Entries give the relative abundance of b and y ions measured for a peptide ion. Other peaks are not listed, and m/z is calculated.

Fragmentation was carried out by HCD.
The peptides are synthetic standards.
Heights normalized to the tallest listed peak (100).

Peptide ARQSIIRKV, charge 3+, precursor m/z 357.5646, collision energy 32
118.09 7 y1
178.61 2 b3^2
222.12 2 b4^2
228.15 27 b2
246.18 12 y2
258.19 3 y4^2
314.73 3 y5^2
356.20 28 b3
402.28 29 y3
413.26 11 b7^2
443.24 79 b4
477.30 12 b8^2
515.37 100 y4
556.32 14 b5
628.45 11 y5
669.40 5 b6
715.48 5 y6

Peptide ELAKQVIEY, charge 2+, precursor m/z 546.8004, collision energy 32
182.08 100 y1
243.13 26 b2
311.12 7 y2
314.17 4 b3
442.27 6 b4
570.32 21 b5
669.39 55 b6
779.43 4 y6
782.48 15 b7
850.47 8 y7
911.52 6 b8

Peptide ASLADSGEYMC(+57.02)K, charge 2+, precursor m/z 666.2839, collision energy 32
147.11 17 y1
159.08 25 b2
272.16 33 b3
307.14 83 y2
343.20 10 b4
438.18 47 y3
458.22 4 b5
545.26 1 b6
601.25 43 y4
730.29 10 y5
731.32 3 b8
787.31 39 y6
874.34 67 y7
989.37 100 y8
1060.41 94 y9
1173.49 11 y10
1260.52 2 y11

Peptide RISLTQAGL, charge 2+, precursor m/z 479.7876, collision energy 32
132.10 100 y1
189.12 69 y2
260.16 10 y3
286.18 6 b5^2
350.21 4 b6^2
357.22 8 b3
385.73 5 b7^2
414.24 5 b8^2
470.31 33 b4
571.36 26 b5
699.41 84 b6
770.45 40 b7
827.47 55 b8

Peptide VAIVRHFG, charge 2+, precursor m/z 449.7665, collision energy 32
171.11 31 b2
223.11 17 y2
284.20 5 b3
308.17 4 y5^2
338.72 4 b6^2
360.17 14 y3
364.71 27 y6^2
400.23 32 y7^2
412.25 1 b7^2
516.27 24 y4
539.37 16 b5
615.34 76 y5
676.43 21 b6
728.42 100 y6
799.46 98 y7

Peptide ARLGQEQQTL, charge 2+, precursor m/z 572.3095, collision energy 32
132.10 28 y1
228.15 27 b2
233.15 54 y2
328.18 14 b6^2
341.23 10 b3
361.21 5 y3
392.21 20 b7^2
398.25 14 b4
456.24 20 b8^2
506.76 18 b9^2
526.31 53 b5
655.35 89 b6
783.41 100 b7
911.47 75 b8
1012.52 12 b9

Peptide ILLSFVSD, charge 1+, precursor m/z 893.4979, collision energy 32
221.08 17 y2
227.18 100 b2
320.15 11 y3
340.26 31 b3
427.29 18 b4
574.36 16 b5
673.43 12 b6

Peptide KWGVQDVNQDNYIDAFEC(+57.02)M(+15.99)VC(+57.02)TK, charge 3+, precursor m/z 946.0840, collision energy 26
147.11 10 y1
248.16 15 y2
408.19 37 y3
464.24 5 b8^2
471.27 14 b4
472.19 4 y7^2
507.26 14 y4
545.72 12 y8^2
581.24 4 y9^2
599.33 10 b5
642.80 17 b11^2
654.29 17 y5
695.30 5 y11^2
714.36 9 b6
724.33 78 b12^2
813.43 30 b7
814.33 37 y6
838.39 14 b14^2
873.91 6 b15^2
927.47 20 b8
943.37 59 y7
947.44 8 b16^2
1055.53 7 b9
1090.44 57 y8
1161.47 34 y9
1170.55 8 b10
1276.50 100 y10
1284.60 20 b11
1389.58 32 y11
1447.66 18 b12
1560.74 5 b13

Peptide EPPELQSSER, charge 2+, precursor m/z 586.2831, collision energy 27
175.12 4 y1
227.10 37 b2
304.16 4 y2
391.19 9 y3
473.24 100 y8^2
478.23 47 y4
521.76 17 y9^2
606.28 53 y5
719.37 30 y6
848.41 10 y7
945.46 61 y8

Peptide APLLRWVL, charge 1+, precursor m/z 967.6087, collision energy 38
169.10 77 b2
282.18 100 b3
395.27 40 b4
551.37 82 b5
573.35 16 y4
686.43 14 y5
737.45 20 b6
836.51 10 b7

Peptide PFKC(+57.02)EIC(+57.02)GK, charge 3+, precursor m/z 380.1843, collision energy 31
147.11 68 y1
204.13 42 y2
245.13 11 b2
331.65 6 b5^2
364.16 100 y3
373.22 6 b3
388.19 4 b6^2
447.71 37 y7^2
477.25 38 y4
521.25 22 y8^2
606.29 23 y5
662.30 10 b5
766.32 82 y6
894.42 7 y7

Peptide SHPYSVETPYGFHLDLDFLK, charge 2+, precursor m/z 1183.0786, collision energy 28
225.10 48 b2
260.20 3 y2
322.15 3 b3
407.27 14 y3
485.21 10 b4
522.29 3 y4
572.25 11 b5
635.38 13 y5
671.31 10 b6
750.40 10 y6
800.36 21 b7
863.49 6 y7
901.41 19 b8
940.98 3 y16^2
979.95 2 b17^2
1000.55 6 y8
1053.48 11 b18^2
1071.03 100 y18^2
1110.03 13 b19^2
1161.52 3 b10
1204.64 8 y10
1464.75 30 y12
1565.80 11 y13
1694.84 8 y14

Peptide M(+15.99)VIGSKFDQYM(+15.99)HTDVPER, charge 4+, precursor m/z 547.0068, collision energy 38
175.12 49 y1
201.11 2 y3^2
247.11 24 b2
304.16 6 y2
360.20 12 b3
401.21 83 y3
427.21 24 y7^2
500.28 100 y4
500.73 5 y8^2
561.26 7 y13^3
582.26 13 y9^2
590.27 2 y14^3
609.28 8 y15^3
615.31 55 y5
646.29 7 y10^2
646.97 6 y16^3
703.80 10 y11^2
716.36 60 y6
777.34 13 y12^2
841.39 5 y13^2
853.42 44 y7
913.41 3 y15^2
1000.45 5 y8
1022.50 3 b9
1163.52 3 y9